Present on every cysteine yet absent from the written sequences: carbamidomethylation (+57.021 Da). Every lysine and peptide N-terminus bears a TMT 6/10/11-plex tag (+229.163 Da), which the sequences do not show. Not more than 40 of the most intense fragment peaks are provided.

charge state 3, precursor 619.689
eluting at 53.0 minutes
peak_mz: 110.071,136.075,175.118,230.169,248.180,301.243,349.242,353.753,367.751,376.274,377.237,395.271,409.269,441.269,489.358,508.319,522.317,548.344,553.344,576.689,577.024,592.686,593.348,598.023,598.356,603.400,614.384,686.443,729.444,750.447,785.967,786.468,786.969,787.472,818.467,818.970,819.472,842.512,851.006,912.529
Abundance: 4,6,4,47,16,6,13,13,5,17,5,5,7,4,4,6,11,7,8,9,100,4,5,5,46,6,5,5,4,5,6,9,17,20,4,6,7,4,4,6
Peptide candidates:
  FKM(ox)PEM(ox)NIK [90%]
Modifications: oxidation on M3 and oxidation on M6; Elemental formula: C75[13C]12H144N15[15N]3O21S2; Intensity explained: 33%; Backbone bonds with an ion: 6 of 8; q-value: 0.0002; From protein: AHNAK nucleoprotein (Ahnak, E9Q616); Neutral mass: 1856.045 Da
Ions assigned:
| m/z | ion |
|---|---|
| 230.169 | cleaved tag |
| 349.242 | a1 |
| 367.751 | b2^2 |
| 376.274 | y1 |
| 377.237 | b1 |
| 441.269 | b3^2 |
| 489.358 | y2 |
| 598.356 | prec-CH4SO^3 |
| 603.400 | y3 |
| 912.529 | y6-CH4SO |

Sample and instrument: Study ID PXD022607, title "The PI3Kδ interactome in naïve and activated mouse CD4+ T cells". Source organism: Mus musculus. Conditions of this sample: material: CD4+ T cell blasts; extract: streptavidin affinity purification; mixed: p110δ-AviTag vs control pull-down, unstimulated vs TCR-stimulated. The protease here was trypsin. Spectra were recorded on Q Exactive Plus using HCD fragmentation.